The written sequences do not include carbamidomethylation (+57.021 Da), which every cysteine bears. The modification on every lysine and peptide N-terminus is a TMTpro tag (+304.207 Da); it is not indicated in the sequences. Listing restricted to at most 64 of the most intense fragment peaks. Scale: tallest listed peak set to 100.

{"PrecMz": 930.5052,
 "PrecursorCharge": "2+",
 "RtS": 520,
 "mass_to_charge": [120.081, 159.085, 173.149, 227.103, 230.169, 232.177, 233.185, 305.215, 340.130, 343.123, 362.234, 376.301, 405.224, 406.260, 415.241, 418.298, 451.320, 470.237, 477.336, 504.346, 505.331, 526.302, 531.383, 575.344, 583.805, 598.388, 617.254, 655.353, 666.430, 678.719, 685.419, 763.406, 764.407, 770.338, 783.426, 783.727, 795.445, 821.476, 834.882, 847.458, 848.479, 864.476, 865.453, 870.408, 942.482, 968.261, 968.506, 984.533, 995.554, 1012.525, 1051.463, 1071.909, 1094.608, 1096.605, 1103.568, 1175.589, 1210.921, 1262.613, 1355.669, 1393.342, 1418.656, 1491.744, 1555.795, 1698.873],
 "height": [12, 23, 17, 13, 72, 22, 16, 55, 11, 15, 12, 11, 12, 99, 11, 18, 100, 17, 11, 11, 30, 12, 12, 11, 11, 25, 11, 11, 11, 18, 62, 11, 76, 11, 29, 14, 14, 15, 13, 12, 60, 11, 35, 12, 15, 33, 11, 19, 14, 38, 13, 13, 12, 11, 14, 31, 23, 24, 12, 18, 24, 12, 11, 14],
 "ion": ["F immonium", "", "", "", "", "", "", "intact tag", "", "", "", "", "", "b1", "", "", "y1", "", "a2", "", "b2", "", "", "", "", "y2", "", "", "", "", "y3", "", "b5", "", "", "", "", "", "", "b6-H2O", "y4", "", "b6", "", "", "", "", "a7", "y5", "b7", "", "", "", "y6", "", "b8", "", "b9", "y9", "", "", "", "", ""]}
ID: TVGSDTFYSFK 0.99
Modified residues: only the fixed ones
Molecular formula: C74[13C]14H132N14[15N]4O25
Calculated mass: 1858.9962 Da
Precursor error: -0.2 ppm
Explained intensity: 50%
Residues the ladder does not order: G3-D5

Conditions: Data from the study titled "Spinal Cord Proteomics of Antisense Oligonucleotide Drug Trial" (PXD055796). This sample is of Homo sapiens origin. Sample details: run type: fraction series; material: spinal cord tissue; extract: high-pH reversed-phase peptide fraction; fraction: 06. Digest: trypsin. Fragmentation was carried out by HCD, with Orbitrap Astral as the instrument.